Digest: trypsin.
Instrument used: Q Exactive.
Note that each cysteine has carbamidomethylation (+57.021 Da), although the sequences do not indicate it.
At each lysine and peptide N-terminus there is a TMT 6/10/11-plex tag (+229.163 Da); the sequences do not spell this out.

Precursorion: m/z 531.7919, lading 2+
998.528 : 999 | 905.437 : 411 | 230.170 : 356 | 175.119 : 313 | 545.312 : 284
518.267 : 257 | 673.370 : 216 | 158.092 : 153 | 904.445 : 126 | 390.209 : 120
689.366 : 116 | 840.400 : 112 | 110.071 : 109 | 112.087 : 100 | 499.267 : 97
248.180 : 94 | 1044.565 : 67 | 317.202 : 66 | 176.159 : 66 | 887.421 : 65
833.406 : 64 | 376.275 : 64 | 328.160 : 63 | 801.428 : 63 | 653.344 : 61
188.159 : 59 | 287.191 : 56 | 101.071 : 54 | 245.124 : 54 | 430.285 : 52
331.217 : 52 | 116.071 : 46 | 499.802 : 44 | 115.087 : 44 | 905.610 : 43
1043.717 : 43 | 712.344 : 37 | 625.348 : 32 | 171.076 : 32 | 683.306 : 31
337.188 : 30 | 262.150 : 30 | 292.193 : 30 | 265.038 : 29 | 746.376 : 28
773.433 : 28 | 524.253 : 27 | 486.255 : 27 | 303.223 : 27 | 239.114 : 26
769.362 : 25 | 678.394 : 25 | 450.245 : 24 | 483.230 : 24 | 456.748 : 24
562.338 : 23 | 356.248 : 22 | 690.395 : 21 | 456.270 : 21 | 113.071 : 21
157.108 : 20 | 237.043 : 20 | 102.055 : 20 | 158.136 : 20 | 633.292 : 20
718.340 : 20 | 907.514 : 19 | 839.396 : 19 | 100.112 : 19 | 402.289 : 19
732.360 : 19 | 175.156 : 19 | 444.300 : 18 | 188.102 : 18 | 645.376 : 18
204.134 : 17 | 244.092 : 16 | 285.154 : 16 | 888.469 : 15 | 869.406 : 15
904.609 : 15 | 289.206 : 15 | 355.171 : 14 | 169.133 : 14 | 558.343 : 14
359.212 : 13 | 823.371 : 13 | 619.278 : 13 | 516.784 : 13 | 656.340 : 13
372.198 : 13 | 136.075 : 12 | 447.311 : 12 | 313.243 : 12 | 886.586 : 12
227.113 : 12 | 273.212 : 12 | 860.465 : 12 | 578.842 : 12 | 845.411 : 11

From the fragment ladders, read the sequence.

The neutral mass of the precursor (m/z 531.7919, 2+) is 1061.569 Da.

y series, reading in from the C-terminus, initial value water plus a proton (19.018):
y1 175.119: +156.101 = R
y2 262.150: +87.031 = S
y3 390.209: +128.059 = Q
y4 518.267: +128.058 = Q
y5 633.292: +115.025 = D
y6 746.376: +113.084 = L/I
Between the last y ion and the whole peptide (MH+): 316.20 = S with the terminal +229.16

The b series goes from the N-terminus, and its starting value is a proton (1.007):
b1 317.202: +316.195 = S with the terminal +229.16
b2 430.285: +113.083 = L/I
b3 545.312: +115.027 = D
b4 673.370: +128.058 = Q
b5 801.428: +128.058 = Q
b6 888.469: +87.041 = S
Subtract the last b ion from the whole peptide (MH+, less water): 156.10 = R

Assigned peptide SLDQQSR, theoretical mass 1061.567 Da. The mass differences alone cannot distinguish L from I.

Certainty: 99%
Fragment matches:
Imm-Q	101.071
Imm-R-17	112.087
y1-18	157.108
y1-17	158.092
y1	175.119
whole tag	230.170
y2-17	245.124
y2	262.150
a1	289.206
b1	317.202
y3-18	372.198
y3	390.209
a2	402.289
b2	430.285
y4	518.267
b3	545.312
y5	633.292
a4	645.376
b4-17	656.340
b4	673.370
y6	746.376
a5	773.433
b5	801.428
a6	860.465
b6	888.469